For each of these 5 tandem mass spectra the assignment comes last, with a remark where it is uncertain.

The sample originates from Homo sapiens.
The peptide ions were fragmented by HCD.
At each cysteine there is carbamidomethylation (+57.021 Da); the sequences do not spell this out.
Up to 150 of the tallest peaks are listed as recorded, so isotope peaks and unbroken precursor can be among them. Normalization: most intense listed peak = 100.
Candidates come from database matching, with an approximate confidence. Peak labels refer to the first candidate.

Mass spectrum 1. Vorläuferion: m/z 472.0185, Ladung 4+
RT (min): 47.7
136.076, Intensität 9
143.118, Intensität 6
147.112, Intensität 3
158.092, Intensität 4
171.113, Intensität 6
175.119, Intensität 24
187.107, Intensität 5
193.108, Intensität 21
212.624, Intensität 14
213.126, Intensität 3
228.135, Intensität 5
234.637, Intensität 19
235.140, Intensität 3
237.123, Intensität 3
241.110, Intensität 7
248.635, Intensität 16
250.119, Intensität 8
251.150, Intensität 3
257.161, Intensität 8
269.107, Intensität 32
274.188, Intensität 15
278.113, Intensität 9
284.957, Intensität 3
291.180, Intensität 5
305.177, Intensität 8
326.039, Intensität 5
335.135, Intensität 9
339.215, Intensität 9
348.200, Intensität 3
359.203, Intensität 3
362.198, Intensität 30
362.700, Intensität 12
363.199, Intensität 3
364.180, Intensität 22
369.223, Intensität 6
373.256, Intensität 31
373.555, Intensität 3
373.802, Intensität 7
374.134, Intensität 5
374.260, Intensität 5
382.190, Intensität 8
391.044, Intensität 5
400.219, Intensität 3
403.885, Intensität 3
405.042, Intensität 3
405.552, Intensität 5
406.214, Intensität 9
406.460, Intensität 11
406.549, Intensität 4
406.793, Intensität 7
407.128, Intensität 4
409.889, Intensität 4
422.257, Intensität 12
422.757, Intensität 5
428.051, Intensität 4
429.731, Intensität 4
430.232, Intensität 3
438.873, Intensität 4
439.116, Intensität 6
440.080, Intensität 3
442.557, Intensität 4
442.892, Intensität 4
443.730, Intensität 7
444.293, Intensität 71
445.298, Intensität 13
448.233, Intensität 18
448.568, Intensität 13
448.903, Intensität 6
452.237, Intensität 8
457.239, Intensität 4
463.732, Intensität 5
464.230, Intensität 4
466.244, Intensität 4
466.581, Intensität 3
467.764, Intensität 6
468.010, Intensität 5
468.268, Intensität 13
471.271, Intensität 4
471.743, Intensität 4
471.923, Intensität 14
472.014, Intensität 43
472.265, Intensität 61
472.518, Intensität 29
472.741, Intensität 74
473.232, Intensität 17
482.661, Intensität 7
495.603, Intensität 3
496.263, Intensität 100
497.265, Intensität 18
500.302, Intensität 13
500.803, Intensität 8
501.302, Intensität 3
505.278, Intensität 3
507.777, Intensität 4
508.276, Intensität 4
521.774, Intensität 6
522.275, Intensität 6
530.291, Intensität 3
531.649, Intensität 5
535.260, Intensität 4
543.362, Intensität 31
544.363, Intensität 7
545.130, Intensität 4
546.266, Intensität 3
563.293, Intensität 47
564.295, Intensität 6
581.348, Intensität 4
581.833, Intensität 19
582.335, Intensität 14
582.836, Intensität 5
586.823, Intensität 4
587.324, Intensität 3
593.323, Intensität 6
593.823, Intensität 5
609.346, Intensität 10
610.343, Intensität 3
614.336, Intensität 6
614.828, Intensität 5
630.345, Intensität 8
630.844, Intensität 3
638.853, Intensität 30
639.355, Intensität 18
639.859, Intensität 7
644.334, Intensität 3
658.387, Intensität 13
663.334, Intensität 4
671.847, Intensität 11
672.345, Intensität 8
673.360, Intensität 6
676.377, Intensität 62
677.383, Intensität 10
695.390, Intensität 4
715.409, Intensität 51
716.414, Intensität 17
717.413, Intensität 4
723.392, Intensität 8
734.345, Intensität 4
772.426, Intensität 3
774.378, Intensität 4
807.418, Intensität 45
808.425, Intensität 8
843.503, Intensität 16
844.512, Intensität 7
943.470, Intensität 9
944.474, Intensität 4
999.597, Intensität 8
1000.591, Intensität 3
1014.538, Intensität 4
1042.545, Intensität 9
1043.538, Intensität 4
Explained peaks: {"175.119": "y1", "274.188": "y2", "373.256": "y3", "444.293": "y4", "543.362": "y5", "658.387": "y6", "715.409": "y7", "843.503": "y8", "422.257": "y8++", "999.597": "y10", "500.302": "y10++", "581.833": "y11++", "638.853": "y12++", "695.390": "y13++", "359.203": "b3", "496.263": "b4", "248.635": "b4++", "609.346": "b5", "305.177": "b5++", "723.392": "b6", "362.198": "b6++", "443.730": "b7++", "943.470": "b8", "1042.545": "b9", "521.774": "b9++", "614.336": "b11++", "409.889": "b11+++", "671.847": "b12++", "448.233": "b12+++", "158.092": "y1-NH3", "257.161": "y2-NH3", "630.345": "y12-NH3++", "463.732": "b8-NH3++", "663.334": "b12-NH3++", "468.268": "a4", "581.348": "a5", "467.764": "p-NH3++++", "472.014": "p++++", "143.118": "int. VA-CO", "171.113": "int. VA", "228.135": "int. IN", "250.119": "int. NY-CO", "251.150": "int. HI", "278.113": "int. NY", "335.135": "int. NYG", "400.219": "int. VKGD", "466.244": "int. THIN", "136.076": "immonium Y", "362.700": "b6++ isotope", "363.199": "b6++ 2nd isotope", "422.757": "y8++ isotope", "445.298": "y4 isotope", "448.568": "b12+++ isotope", "448.903": "b12+++ 2nd isotope", "464.230": "b8-NH3++ isotope", "468.010": "p-NH3++++ isotope", "472.265": "p++++ isotope", "472.518": "p++++ 2nd isotope", "497.265": "b4 isotope", "500.803": "y10++ isotope", "501.302": "y10++ 2nd isotope", "522.275": "b9++ isotope", "544.363": "y5 isotope", "582.335": "y11++ isotope", "582.836": "y11++ 2nd isotope", "630.844": "y12-NH3++ isotope", "639.355": "y12++ isotope", "639.859": "y12++ 2nd isotope", "672.345": "b12++ isotope", "716.414": "y7 isotope", "717.413": "y7 2nd isotope", "844.512": "y8 isotope", "944.474": "b8 isotope", "1000.591": "y10 isotope"}
Putative peptide: TRTHINYGVKGDVAVVR (confident, 99%)
Chemical formula: C82H137N27O24; Theoretical neutral mass: 1884.0330 Da; Stretches of unproven order: T1-T3

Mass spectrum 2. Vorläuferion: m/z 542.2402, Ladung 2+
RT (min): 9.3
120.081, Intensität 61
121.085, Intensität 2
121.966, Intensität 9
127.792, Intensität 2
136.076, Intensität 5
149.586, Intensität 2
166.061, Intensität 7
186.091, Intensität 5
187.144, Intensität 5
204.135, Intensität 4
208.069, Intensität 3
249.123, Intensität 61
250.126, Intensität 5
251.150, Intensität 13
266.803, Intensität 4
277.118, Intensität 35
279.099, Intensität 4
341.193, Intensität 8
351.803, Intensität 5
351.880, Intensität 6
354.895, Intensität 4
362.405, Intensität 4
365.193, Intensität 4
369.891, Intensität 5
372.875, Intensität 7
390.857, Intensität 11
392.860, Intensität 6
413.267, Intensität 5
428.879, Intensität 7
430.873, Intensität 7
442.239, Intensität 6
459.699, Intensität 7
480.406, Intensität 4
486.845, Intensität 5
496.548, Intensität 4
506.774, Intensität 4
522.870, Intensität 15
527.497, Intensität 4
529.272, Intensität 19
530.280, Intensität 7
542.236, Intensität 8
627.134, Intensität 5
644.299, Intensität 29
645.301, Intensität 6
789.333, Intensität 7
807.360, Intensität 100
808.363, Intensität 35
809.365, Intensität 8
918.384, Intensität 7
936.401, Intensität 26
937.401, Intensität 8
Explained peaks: {"204.135": "y2", "341.193": "y3", "442.239": "y4", "529.272": "y5", "644.299": "y6", "807.360": "y7", "936.401": "y8", "277.118": "b2", "918.384": "y8-H2O", "459.699": "y8-H2O++", "249.123": "a2", "542.236": "p++", "279.099": "int. YD", "120.081": "immonium F", "136.076": "immonium Y", "121.085": "immonium F isotope", "250.126": "a2 isotope", "530.280": "y5 isotope", "645.301": "y6 isotope", "808.363": "y7 isotope", "809.365": "y7 2nd isotope", "937.401": "y8 isotope"}
Putative peptide: FQ[+0.9840]YDSTHGK (confident, 99%)
Chemical formula: C48H66N12O17; Theoretical neutral mass: 1082.4669 Da; Stretches of unproven order: G8-K9

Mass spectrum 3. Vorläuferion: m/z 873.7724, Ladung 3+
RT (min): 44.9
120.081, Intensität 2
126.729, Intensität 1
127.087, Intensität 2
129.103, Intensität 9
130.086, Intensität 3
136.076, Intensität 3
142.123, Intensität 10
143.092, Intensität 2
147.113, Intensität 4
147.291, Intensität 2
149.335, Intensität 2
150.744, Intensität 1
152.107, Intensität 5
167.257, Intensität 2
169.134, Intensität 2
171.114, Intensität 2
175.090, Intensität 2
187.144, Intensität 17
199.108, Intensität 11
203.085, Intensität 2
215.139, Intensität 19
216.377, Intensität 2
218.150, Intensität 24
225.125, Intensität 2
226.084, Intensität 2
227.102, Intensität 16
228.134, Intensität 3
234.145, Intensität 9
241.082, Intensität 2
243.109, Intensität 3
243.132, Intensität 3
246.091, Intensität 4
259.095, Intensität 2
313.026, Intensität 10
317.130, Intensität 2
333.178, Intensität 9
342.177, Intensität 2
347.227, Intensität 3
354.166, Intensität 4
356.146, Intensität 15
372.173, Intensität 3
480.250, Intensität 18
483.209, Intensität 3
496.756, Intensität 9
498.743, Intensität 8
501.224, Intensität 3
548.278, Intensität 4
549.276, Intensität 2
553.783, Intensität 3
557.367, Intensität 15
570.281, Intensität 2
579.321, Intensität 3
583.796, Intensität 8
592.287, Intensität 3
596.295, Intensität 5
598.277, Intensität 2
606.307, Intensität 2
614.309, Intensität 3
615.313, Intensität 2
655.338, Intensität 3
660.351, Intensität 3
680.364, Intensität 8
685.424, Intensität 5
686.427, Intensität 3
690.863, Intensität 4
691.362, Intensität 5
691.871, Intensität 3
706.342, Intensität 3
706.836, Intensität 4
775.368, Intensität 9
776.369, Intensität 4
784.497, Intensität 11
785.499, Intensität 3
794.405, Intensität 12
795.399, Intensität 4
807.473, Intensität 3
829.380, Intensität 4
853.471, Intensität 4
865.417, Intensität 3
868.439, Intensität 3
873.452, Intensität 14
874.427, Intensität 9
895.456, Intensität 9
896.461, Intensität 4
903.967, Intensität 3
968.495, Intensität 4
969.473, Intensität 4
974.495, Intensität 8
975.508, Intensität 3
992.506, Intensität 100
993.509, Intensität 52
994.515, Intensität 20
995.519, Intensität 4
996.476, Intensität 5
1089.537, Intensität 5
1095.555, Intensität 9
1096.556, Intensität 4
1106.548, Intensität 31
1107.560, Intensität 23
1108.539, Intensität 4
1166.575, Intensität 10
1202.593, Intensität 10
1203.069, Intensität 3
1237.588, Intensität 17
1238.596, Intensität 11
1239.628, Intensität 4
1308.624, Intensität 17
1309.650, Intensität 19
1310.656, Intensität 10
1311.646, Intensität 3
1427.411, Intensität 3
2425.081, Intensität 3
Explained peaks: {"147.113": "y1", "218.150": "y2", "333.178": "y3", "480.250": "y4", "579.321": "y5", "680.364": "y6", "794.405": "y7", "895.456": "y8", "992.506": "y9", "496.756": "y9++", "1106.548": "y10", "553.783": "y10++", "968.495": "y18++", "129.103": "y1-H2O", "130.086": "y1-NH3", "974.495": "y9-H2O", "1089.537": "y10-NH3", "342.177": "int. NQV", "120.081": "immonium F", "896.461": "y8 isotope", "993.509": "y9 isotope", "994.515": "y9 2nd isotope", "995.519": "y9 3rd isotope", "1107.560": "y10 isotope"}
Putative peptide: ERLIGDAAKNQVAM[+15.9949]NPTNTVFDAK (probable, 90%)
Chemical formula: C111H183N33O38S; Theoretical neutral mass: 2618.3122 Da; Stretches of unproven order: E1-D6, A7-M14

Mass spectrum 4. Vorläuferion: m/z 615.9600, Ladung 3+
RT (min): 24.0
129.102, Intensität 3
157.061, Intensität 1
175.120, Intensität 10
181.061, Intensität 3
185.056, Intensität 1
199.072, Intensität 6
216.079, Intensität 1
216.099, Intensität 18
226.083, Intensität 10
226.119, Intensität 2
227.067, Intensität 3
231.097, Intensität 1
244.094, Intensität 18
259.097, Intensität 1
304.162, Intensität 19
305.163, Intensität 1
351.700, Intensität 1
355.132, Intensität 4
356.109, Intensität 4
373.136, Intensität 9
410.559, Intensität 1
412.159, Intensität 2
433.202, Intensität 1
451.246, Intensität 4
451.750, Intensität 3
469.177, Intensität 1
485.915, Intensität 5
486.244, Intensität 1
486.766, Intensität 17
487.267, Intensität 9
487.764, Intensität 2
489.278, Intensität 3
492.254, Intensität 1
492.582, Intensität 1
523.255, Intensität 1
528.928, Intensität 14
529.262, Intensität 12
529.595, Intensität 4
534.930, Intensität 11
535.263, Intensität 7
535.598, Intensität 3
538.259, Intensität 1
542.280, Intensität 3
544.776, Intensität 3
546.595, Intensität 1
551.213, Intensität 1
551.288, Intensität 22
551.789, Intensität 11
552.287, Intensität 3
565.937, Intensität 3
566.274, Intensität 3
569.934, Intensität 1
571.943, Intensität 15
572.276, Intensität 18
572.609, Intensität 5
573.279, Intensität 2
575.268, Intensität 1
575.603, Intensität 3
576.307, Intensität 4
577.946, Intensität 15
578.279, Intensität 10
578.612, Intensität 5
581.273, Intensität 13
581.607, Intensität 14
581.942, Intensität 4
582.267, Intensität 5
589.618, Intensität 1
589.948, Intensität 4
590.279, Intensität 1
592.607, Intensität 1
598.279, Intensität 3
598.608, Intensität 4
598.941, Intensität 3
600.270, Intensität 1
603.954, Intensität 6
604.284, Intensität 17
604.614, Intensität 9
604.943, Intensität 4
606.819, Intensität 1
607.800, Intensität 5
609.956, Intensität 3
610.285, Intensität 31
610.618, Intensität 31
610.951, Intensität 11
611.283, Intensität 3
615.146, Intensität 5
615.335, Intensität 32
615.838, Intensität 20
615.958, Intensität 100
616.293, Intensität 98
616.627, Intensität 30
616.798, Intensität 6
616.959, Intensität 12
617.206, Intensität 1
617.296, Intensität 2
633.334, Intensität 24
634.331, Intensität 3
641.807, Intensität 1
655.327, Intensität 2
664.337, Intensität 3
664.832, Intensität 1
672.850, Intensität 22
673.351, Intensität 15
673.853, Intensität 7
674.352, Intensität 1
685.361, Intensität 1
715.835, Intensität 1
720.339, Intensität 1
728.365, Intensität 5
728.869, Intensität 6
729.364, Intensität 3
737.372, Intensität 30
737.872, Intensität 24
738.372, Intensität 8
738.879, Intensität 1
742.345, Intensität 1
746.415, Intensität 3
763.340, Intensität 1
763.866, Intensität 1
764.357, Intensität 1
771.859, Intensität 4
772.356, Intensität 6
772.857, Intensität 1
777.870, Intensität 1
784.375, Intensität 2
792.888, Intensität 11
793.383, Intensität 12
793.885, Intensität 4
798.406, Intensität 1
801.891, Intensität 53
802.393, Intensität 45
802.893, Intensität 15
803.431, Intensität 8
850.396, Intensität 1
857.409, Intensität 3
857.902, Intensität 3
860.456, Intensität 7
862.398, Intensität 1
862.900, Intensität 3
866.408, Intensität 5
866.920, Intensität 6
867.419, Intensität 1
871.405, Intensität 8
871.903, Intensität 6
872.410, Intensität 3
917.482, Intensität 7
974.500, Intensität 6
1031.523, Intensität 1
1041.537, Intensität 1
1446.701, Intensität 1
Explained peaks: {"175.120": "y1", "304.162": "y2", "433.202": "y3", "351.700": "y5++", "451.246": "y7++", "486.766": "y8++", "551.288": "y9++", "672.850": "y11++", "737.372": "y12++", "801.891": "y13++", "534.930": "y13+++", "866.408": "y14++", "577.946": "y14+++", "244.094": "b2", "373.136": "b3", "771.859": "b13++", "572.276": "y4-NH3", "685.361": "y5-NH3", "542.280": "y9-H2O++", "606.819": "y10-NH3++", "664.337": "y11-NH3++", "728.365": "y12-H2O++", "792.888": "y13-H2O++", "793.383": "y13-NH3++", "857.409": "y14-H2O++", "226.083": "b2-H2O", "227.067": "b2-NH3", "356.109": "b3-NH3", "763.340": "b13-NH3++", "216.099": "a2", "609.956": "p-H2O+++", "610.285": "p-NH3+++", "615.958": "p+++", "305.163": "y2 isotope", "451.750": "y7++ isotope", "487.267": "y8++ isotope", "487.764": "y8++ 2nd isotope", "535.263": "y13+++ isotope", "535.598": "y13+++ 2nd isotope", "551.789": "y9++ isotope", "552.287": "y9++ 2nd isotope", "573.279": "y4-NH3 isotope", "578.279": "y14+++ isotope", "578.612": "y14+++ 2nd isotope", "610.618": "p-NH3+++ isotope", "610.951": "p-NH3+++ 2nd isotope", "611.283": "p-NH3+++ 3rd isotope", "616.293": "p+++ isotope", "616.627": "p+++ 2nd isotope", "616.959": "p+++ 3rd isotope", "673.351": "y11++ isotope", "673.853": "y11++ 2nd isotope", "674.352": "y11++ 3rd isotope", "728.869": "y12-H2O++ isotope", "729.364": "y12-H2O++ 2nd isotope", "737.872": "y12++ isotope", "738.372": "y12++ 2nd isotope", "738.879": "y12++ 3rd isotope", "772.356": "b13++ isotope", "772.857": "b13++ 2nd isotope", "793.885": "y13-NH3++ isotope", "802.393": "y13++ isotope", "802.893": "y13++ 2nd isotope"}
Putative peptide: NEEEDKEAAQLREER (confident, 99%)
Chemical formula: C73H120N24O32; Theoretical neutral mass: 1844.8500 Da; Stretches of unproven order: D5-K6, A9-Q10, L11-R12

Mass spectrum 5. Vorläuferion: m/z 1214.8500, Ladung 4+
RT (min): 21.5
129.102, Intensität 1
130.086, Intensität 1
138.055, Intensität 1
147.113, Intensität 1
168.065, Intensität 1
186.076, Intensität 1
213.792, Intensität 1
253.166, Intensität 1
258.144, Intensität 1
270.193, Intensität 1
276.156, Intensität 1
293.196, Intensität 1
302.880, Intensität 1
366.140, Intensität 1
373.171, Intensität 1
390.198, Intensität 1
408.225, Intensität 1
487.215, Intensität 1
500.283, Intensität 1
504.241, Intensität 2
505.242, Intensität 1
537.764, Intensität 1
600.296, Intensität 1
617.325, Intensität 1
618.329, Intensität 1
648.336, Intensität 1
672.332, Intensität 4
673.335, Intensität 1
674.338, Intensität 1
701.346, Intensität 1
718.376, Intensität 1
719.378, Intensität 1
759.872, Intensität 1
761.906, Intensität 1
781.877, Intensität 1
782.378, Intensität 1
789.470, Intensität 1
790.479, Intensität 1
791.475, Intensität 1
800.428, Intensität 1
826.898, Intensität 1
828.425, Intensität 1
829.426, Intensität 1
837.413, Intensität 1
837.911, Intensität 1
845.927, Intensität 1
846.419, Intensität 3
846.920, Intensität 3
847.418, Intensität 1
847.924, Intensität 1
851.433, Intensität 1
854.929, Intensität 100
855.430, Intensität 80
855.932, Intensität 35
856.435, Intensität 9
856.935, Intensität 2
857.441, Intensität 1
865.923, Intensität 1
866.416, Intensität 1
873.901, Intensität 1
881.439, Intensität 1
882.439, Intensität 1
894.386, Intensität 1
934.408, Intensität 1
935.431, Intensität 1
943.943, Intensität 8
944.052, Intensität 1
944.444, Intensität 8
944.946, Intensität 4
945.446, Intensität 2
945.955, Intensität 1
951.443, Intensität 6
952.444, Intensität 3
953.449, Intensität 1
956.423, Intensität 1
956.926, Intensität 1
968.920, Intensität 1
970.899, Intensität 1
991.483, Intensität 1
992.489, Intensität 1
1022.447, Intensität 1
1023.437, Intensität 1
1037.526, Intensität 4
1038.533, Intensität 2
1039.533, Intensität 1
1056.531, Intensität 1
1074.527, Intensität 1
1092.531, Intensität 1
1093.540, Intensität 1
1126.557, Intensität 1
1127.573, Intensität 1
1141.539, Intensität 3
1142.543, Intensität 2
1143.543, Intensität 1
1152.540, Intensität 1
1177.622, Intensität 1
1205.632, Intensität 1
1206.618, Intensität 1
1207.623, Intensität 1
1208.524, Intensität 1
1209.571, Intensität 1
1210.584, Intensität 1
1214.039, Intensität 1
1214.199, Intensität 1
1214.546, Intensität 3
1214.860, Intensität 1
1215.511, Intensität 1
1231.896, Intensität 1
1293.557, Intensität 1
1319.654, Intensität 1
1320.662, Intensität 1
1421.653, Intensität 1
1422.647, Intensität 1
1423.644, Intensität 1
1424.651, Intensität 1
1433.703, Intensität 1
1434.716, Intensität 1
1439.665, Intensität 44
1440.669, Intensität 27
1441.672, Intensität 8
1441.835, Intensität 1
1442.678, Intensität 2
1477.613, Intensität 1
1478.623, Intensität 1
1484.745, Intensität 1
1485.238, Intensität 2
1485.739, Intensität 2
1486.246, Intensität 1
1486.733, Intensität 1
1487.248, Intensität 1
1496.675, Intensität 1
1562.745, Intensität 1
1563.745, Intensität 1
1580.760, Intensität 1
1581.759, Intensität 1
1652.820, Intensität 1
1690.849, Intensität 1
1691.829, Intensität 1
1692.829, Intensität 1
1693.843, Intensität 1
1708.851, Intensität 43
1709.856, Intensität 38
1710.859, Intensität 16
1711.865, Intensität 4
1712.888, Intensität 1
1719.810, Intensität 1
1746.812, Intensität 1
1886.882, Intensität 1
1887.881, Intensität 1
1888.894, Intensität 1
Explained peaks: {"147.113": "y1", "276.156": "y2", "390.198": "y3", "504.241": "y4", "617.325": "y5", "718.376": "y6", "881.439": "y7", "1037.526": "y9", "1209.571": "y11", "1439.665": "y13", "1708.851": "y15", "854.929": "y15++", "129.102": "y1-H2O", "130.086": "y1-NH3", "258.144": "y2-H2O", "373.171": "y3-NH3", "487.215": "y4-NH3", "600.296": "y5-NH3", "701.346": "y6-NH3", "1421.653": "y13-H2O", "1422.647": "y13-NH3", "1690.849": "y15-H2O", "1691.829": "y15-NH3", "845.927": "y15-H2O++", "846.419": "y15-NH3++", "270.193": "int. LR", "500.283": "int. LRTE", "505.242": "y4 isotope", "618.329": "y5 isotope", "719.378": "y6 isotope", "846.920": "y15-NH3++ isotope", "847.418": "y15-NH3++ 2nd isotope", "847.924": "y15-NH3++ 3rd isotope", "855.430": "y15++ isotope", "855.932": "y15++ 2nd isotope", "856.435": "y15++ 3rd isotope", "882.439": "y7 isotope", "1038.533": "y9 isotope", "1039.533": "y9 2nd isotope", "1210.584": "y11 isotope", "1423.644": "y13-NH3 isotope", "1424.651": "y13-NH3 2nd isotope", "1440.669": "y13 isotope", "1441.672": "y13 2nd isotope", "1442.678": "y13 3rd isotope", "1692.829": "y15-NH3 isotope", "1693.843": "y15-NH3 2nd isotope", "1709.856": "y15 isotope", "1710.859": "y15 2nd isotope", "1711.865": "y15 3rd isotope"}
Putative peptide: [+43.0058]-CPKPPEIAHGYVEHSVRYQCKNYYKLRTEGDGVYTLNNEK (possible, 60%)